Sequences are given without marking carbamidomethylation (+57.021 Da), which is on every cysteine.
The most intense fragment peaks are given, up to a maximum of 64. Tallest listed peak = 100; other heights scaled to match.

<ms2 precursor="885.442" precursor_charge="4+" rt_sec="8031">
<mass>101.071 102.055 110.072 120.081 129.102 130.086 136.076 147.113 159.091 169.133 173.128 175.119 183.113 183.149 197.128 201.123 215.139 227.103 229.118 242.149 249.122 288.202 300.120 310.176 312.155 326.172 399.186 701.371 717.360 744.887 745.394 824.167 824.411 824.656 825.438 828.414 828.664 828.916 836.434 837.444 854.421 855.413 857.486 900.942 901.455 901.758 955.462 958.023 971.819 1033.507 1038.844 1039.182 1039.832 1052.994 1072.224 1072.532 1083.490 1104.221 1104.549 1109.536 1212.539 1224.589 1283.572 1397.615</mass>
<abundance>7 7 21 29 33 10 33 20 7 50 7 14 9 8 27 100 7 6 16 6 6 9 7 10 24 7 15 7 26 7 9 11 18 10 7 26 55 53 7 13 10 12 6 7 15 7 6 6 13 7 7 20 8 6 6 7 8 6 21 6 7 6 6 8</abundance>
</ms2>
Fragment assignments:
- y1, 147.113
- y2, 310.176
- y5, 717.360
- y6, 854.421
- y8, 1083.490
- y9, 1212.539
- y10, 1283.572
- y11, 1397.615
- y16 2+, 955.462
- y27 3+, 1038.844
- y29 3+, 1104.221
- y29 4+, 828.414
- b2, 229.118
- b3, 326.172
- y1-H2O, 129.102
- y1-NH3, 130.086
- a2, 201.123
- internal-DSP, 300.120
- internal-PVD, 312.155
- internal-PVDS, 399.186
- immonium Q, 101.071
- immonium E, 102.055
- immonium H, 110.072
- immonium F, 120.081
- immonium Y, 136.076
- y29 4+ iso1, 828.664
- y29 4+ iso2, 828.916
- y27 3+ iso1, 1039.182
- y29 3+ iso1, 1104.549
Candidates:
1. DIPVDSPELKEVLGHSIAQLNAENDHPFYYK, 90%
Theoretical neutral mass: 3537.7416 Da
Share of listed intensity explained: 63%
Cleavages seen: 12 of 30
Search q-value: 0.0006
From protein: Kininogen-1 (Kng1, O08677)
Measured neutral mass: 3537.739 Da
Residues whose order the peaks leave open: D1-I2, D5-H15, S16-L20, N24-D25, P27-Y29

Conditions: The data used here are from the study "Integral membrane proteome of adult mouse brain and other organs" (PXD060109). The sample was prepared from Mus musculus. Enzymatic digestion was performed using trypsin.